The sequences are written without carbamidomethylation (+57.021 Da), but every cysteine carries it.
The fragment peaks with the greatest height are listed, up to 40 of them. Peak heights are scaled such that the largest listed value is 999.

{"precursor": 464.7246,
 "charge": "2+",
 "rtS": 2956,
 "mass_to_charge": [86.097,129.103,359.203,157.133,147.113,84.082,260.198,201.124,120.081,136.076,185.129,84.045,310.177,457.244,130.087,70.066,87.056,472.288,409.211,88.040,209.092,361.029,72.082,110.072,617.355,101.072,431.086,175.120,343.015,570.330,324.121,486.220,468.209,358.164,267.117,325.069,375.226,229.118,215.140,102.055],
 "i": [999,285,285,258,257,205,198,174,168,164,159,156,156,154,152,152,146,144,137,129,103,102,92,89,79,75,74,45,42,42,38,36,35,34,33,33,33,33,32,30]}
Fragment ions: 147.113 (y1) | 310.177 (y2) | 457.244 (y3) | 570.330 (y4) | 129.103 (y1-H2O) | 130.087 (y1-NH3) | 87.056 (a1) | 358.164 (internal DEI) | 84.045 (imm. E-H2O) | 84.082 (imm. K-NH3) | 86.097 (imm. L/I) | 88.040 (imm. D) | 102.055 (imm. E) | 120.081 (imm. F) | 136.076 (imm. Y)
Candidates:
#1 NDEIFYK [probable]
Explained intensity: 55%
Backbone bonds with an ion: 4 of 6
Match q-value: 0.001
Protein: Diaminopimelate epimerase (dapF, A0ABD6HIQ0)
Neutral mass: 927.435 Da
Residues the ladder does not order: N1-E3

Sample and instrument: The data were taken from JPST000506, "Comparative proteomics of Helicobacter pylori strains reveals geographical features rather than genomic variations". Conditions of this sample: organism: Helicobacter pylori. Proteins were digested with trypsin.